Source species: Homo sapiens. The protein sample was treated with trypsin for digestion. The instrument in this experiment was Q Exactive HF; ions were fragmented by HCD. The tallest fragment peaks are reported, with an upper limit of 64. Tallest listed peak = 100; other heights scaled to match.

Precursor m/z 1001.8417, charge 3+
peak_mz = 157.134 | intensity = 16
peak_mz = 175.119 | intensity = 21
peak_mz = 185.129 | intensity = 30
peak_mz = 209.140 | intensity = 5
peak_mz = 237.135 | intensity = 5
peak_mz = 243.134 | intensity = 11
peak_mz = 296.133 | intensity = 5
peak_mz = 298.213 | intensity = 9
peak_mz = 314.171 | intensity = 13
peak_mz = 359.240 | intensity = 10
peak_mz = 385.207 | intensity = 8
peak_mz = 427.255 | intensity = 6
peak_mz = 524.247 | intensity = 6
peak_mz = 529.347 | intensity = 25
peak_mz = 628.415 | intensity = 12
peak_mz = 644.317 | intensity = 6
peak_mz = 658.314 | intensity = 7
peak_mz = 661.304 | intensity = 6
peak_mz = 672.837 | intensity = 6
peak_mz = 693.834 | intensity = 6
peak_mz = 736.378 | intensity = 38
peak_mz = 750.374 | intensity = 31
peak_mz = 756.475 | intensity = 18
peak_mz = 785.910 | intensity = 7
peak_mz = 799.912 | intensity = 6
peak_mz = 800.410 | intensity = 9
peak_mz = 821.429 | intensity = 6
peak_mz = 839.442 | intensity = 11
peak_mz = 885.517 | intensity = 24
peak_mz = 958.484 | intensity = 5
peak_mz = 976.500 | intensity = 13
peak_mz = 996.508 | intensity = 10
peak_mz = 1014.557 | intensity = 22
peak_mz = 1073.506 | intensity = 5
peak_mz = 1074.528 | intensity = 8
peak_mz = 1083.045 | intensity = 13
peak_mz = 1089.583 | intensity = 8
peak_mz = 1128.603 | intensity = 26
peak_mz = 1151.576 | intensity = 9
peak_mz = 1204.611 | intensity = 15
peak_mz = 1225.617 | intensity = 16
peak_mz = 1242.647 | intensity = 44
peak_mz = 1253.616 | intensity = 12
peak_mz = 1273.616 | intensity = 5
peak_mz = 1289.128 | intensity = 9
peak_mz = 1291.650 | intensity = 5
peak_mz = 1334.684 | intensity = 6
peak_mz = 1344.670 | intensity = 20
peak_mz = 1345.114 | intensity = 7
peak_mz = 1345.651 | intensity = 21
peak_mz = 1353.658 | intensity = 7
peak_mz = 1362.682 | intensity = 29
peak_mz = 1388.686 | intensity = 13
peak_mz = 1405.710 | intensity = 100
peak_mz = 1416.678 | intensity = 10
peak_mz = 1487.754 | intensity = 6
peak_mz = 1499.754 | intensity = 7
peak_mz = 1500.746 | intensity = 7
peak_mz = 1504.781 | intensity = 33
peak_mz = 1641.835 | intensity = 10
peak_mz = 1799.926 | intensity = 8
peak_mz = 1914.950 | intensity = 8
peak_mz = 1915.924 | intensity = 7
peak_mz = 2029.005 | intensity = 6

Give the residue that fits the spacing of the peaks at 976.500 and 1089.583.
Spacing 113.083 -> leucine or isoleucine (L/I), residue mass 113.084.

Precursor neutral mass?
Multiplying (m/z − 1.00728) by 3 gives a neutral mass of 3002.503 Da.

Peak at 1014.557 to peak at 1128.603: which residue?
A difference of 114.046 is observed; it matches asparagine (N), residue mass 114.043.

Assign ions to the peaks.
157.134: a2+
175.119: y1+
185.129: b2+
209.140: int(HV-CO)
237.135: int(HV)
243.134: int(IE)
298.213: b3+
314.171: int(AIE)
359.240: y3+
385.207: int(AIEA)
427.255: b4+
529.347: y5+
628.415: y6+
672.837: b13-H2O++
750.374: b14++
756.475: y7+
799.912: b15++
800.410: b15++ isotope
821.429: y14++
839.442: b8+
885.517: y8+
958.484: b9-H2O+
976.500: b9+
1014.557: y9+
1074.528: y19-NH3++
1083.045: y19++
1089.583: b10+
1128.603: y10+
1151.576: y20++
1204.611: b11+
1225.617: y11-NH3+
1242.647: y11+
1253.616: y22++
1289.128: y23++
1291.650: b12+
1334.684: a13+
1344.670: b13-H2O+
1353.658: y24++
1362.682: b13+
1388.686: y12-NH3+
1405.710: y12+
1487.754: y13-NH3+
1499.754: b14+
1500.746: b14+ isotope
1504.781: y13+
1641.835: y14+
1914.950: y17+

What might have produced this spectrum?
LAIEAGFHHIDSAHVYNNEEQVGLAIR
Chance of being right: 0.99
Alternatives: -

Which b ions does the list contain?
b2, b3, b4, b8, b9, b10, b11, b12, b13, b14 and b15.

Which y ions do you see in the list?
y1, y3, y5, y6, y7, y8, y9, y10, y11, y12, y13, y14, y17, y19, y20, y22, y23 and y24.

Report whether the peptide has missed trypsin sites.
No missed cleavages.